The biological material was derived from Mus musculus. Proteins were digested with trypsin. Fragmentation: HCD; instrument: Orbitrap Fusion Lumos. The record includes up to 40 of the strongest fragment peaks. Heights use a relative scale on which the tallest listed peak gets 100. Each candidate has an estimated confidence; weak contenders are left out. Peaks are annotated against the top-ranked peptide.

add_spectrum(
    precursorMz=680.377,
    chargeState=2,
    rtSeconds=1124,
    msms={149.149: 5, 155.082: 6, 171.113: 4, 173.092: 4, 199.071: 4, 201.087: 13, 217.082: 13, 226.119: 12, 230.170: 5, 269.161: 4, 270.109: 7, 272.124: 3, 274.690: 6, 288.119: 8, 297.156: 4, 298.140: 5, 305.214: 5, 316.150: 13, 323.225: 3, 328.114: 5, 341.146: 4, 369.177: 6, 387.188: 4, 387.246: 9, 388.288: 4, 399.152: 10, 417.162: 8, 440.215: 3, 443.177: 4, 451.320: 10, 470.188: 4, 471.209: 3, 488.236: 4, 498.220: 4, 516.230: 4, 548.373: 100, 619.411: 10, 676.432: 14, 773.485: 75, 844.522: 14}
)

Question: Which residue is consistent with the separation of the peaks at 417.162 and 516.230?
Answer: Gap: 99.068 | Match: valine (V) | Residue mass: 99.068

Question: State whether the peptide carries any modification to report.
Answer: Yes. Mods: a TMTpro tag on K11.

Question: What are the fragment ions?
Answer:
155.082 → internal PG
171.113 → internal VA
173.092 → a2
199.071 → internal ES-H2O
201.087 → b2
217.082 → internal ES
226.119 → internal APG
270.109 → b3-H2O
288.119 → b3
297.156 → internal APGA
298.140 → internal SEV-H2O
305.214 → cleaved tag
316.150 → internal SEV
387.188 → internal SEVA
387.246 → y5²⁺
399.152 → b4-H2O
417.162 → b4
451.320 → y1
488.236 → a5
498.220 → b5-H2O
516.230 → b5
548.373 → y2
619.411 → y3
676.432 → y4
773.485 → y5
844.522 → y6

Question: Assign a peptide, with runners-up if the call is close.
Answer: {"AESEVAPGAPK[TMTpro]": 0.99}

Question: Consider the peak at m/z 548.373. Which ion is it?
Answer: For m/z 548.373, the assignment is y2: the last 2 residues (PK), charge 1+.

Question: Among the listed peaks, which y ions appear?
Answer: y1, y2, y3, y4, y5 and y6.